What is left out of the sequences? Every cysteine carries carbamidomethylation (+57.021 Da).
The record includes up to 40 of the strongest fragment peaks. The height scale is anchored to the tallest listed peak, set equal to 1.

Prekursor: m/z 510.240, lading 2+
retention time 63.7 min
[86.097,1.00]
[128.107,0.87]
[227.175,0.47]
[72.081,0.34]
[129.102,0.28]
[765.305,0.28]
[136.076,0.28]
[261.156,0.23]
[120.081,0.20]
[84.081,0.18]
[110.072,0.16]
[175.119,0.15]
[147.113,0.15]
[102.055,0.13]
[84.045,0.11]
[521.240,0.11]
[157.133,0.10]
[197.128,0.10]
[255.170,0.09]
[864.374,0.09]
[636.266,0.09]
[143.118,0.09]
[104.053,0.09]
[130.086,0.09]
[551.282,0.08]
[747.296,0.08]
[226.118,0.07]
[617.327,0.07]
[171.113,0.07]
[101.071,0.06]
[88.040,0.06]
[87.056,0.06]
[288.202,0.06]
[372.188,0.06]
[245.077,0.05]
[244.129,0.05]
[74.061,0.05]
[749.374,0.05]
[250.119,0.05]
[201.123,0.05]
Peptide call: (ac)-LVEDMENK, 85%
Calculated mass: 1018.4641 Da; Matched intensity: 75%; Cleavages seen: 6 of 7; Organism: Mus musculus; Residues the ladder does not order: M5-E6
Ion assignments:
147.113,y1
261.156,y2
521.240,y4
636.266,y5
765.305,y6
864.374,y7
255.170,b2
129.102,y1-H2O
130.086,y1-NH3
244.129,y2-NH3
372.188,y3-H2O
747.296,y6-H2O
128.107,a1
227.175,a2
245.077,int(ED)
72.081,imm V
84.045,imm E-H2O
84.081,imm K-NH3
86.097,imm L/I
87.056,imm N
88.040,imm D
102.055,imm E
104.053,imm M

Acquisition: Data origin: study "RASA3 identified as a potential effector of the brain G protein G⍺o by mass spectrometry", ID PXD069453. This one is from Mus musculus. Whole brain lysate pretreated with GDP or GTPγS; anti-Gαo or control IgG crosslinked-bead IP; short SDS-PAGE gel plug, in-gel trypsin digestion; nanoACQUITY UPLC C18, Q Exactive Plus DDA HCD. Conditions of this sample: material: whole brain lysate immunoprecipitate; treatment: anti-Gαo IP, GTPγS; dose: 100 µM nucleotide; extract: gel plug in-gel tryptic digest. The peptides come from proteins digested with trypsin. Instrument: Q Exactive Plus, HCD.